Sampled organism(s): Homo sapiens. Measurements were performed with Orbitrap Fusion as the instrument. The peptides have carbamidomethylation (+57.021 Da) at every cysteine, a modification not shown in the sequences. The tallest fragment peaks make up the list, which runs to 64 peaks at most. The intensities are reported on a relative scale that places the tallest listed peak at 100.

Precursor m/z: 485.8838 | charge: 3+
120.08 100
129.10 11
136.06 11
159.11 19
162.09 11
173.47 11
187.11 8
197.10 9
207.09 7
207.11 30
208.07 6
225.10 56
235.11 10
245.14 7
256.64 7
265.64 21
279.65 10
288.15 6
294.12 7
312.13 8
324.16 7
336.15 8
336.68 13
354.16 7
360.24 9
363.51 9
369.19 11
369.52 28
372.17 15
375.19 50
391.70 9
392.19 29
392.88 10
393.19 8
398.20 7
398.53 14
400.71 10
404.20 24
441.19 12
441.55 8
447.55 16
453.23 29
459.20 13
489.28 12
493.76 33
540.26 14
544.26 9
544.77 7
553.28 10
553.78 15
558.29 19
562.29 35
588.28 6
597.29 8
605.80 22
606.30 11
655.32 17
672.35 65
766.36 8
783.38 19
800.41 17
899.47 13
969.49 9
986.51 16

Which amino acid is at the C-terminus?
It is lysine (K).

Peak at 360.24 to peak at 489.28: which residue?
Measured gap 129.04 versus residue mass 129.04: a match to glutamate (E).

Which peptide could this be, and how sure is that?
FSHSVQNS(ph)ERGK
Confidence in the match: very high, 99%

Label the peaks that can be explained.
120.08 F immonium; 672.35 y6-H3PO4+; 225.10 int SH; 562.29 y10-H3PO4++; 493.76 y9-H3PO4++; 207.11 a2+; 453.23 prec-H3PO4+++; 605.80 y11-H3PO4++; 800.41 y7-H3PO4+; 986.51 y9-H3PO4+; 372.17 b3+; 540.26 b5-H2O+; 336.68 y6-H3PO4++; 459.20 b4+; 899.47 y8-H3PO4+; 441.19 b4-H2O+; 489.28 y4+; 129.10 y1-H2O+; 606.30 y11-H3PO4++ isotope; 400.71 y7-H3PO4++; 279.65 y5-H3PO4++; 235.11 b2+; 197.10 int SH-CO; 360.24 y3+; 187.11 y2-NH3+; 312.13 int SHS; 354.16 b3-H2O+; 207.09 int SH-H2O; 324.16 int HSV; 294.12 int SHS-H2O; 245.14 y4++

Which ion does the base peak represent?
At m/z 120.08 the ion is F immonium, which denotes the immonium ion of phenylalanine.